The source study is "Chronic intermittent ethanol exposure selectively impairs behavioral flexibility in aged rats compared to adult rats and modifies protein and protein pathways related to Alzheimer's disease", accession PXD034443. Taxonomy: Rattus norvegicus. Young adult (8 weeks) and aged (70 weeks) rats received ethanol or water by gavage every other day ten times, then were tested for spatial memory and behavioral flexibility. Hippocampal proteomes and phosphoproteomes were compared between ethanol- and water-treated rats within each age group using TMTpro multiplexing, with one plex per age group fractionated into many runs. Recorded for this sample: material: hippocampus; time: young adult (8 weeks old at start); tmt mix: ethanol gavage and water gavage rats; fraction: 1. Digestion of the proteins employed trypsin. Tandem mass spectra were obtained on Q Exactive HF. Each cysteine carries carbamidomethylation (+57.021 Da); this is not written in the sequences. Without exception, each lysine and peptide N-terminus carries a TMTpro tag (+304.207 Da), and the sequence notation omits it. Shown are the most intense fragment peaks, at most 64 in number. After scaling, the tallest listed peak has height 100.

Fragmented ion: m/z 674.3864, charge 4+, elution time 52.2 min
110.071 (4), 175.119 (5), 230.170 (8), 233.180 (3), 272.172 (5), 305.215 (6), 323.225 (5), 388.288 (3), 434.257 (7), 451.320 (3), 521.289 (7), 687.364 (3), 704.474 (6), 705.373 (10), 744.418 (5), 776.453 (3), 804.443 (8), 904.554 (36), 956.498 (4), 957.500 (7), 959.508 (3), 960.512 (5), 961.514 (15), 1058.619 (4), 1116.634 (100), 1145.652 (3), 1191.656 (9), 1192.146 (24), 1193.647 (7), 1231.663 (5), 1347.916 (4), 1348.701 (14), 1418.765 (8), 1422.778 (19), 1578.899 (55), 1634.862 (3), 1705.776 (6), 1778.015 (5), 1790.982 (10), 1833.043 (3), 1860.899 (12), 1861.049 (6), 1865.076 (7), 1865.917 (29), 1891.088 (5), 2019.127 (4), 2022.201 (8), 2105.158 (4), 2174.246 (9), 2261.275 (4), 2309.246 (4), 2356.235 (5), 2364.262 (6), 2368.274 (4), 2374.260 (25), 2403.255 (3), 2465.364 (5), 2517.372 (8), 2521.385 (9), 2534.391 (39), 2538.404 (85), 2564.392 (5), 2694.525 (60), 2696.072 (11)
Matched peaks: 175.119 y_1 +R | 272.172 y_2 +P | 704.474 y_3 +K | 904.554 y_5 +AE | 1116.634 y_7 +PD | 1231.663 y_8 +D | 1778.015 y_10 +NK | 1891.088 y_11 +L | 2174.246 y_14 +PSV | 2261.275 y_15 +S | 434.257 b_1 +E | 521.289 b_2 +S | 705.373 b_4 +PS | 804.443 b_5 +V | 1578.899 b_9 | 1790.982 b_11 +PD | 687.364 b_4-H2O | 776.453 a_5 | 2694.525 parent | 305.215 whole tag
Assignment: ESPSVLNKDPDAEKPR (99%)
Elemental formula: C99[13C]21H199N25[15N]6O37
Mass error: -0.2 ppm
Intensity explained: 44%
Bond coverage: 11 of 15
Source protein: Potassium/sodium hyperpolarization-activated cyclic nucleotide-gated channel 1 (Hcn1, Q9JKB0)
Taxon: Rattus norvegicus
Measured neutral mass: 2693.516 Da
Order not fixed by the main ion series: P3-S4, N7-K8, P10-D11, A12-E13